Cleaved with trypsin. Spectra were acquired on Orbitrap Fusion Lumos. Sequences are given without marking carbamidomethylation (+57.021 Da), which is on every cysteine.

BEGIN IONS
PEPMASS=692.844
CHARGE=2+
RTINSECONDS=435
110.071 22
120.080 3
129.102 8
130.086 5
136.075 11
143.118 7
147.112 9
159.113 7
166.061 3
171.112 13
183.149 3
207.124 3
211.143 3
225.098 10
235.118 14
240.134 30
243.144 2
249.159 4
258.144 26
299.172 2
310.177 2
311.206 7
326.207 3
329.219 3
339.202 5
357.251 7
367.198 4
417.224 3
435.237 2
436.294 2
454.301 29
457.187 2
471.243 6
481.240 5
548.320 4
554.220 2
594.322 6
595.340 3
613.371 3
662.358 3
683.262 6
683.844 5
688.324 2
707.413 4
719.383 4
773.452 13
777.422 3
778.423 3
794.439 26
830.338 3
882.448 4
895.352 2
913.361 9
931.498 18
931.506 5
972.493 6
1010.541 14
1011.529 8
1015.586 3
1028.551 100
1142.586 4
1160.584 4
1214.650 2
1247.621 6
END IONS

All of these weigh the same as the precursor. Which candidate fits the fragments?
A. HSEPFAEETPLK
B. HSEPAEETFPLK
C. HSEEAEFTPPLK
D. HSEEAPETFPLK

Best fit: C

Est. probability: 99%
Fragment annotation:
147.112: y1
357.251: y3
454.301: y4
1160.584: y10
1247.621: y11
225.098: b2
554.220: b5
683.262: b6
830.338: b7
129.102: y1-H2O
130.086: y1-NH3
436.294: y4-H2O
913.361: b8-H2O
457.187: b8-H2O++
110.071: H immonium
120.080: F immonium